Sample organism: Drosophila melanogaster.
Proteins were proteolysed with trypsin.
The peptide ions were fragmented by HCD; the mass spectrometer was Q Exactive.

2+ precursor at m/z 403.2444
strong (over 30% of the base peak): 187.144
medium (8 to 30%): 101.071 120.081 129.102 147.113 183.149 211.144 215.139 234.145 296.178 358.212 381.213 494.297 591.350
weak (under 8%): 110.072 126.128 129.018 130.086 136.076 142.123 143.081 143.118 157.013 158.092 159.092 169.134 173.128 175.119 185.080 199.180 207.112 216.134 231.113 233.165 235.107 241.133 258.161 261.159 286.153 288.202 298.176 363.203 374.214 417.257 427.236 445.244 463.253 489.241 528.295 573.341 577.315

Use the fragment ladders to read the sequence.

The precursor, m/z 403.2444 with charge state 2+, has neutral mass 804.474 Da.

The y ions, taken from the C-terminus, build up from water plus a proton (19.018):
y1 147.113: +128.095 = K
y2 234.145: +87.032 = S
y3 381.213: +147.068 = F
y4 494.297: +113.084 = L/I
y5 591.350: +97.053 = P
Interval from the last y ion to the full peptide (MH+): 214.13 = possibly L/I + T (order not shown)

Together the steps give [214.13]PLFSK, with each open stretch written as its mass. I and L are not distinguished.

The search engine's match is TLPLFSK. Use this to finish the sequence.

Gap 214.13 -> TL (214.132)
Calculated mass 804.475 Da; observed 804.474 Da.

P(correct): 0.99
Fragment matches:
120.081: imm F
129.102: y1-H2O
130.086: y1-NH3
147.113: y1
183.149: internal LP-CO
187.144: a2
207.112: internal FS-CO
211.144: internal LP
215.139: b2
216.134: y2-H2O
233.165: internal LF-CO
234.145: y2
235.107: internal FS
261.159: internal LF
296.178: y5(2+)
358.212: internal PLF
363.203: y3-H2O
381.213: y3
445.244: internal PLFS
494.297: y4
573.341: y5-H2O
591.350: y5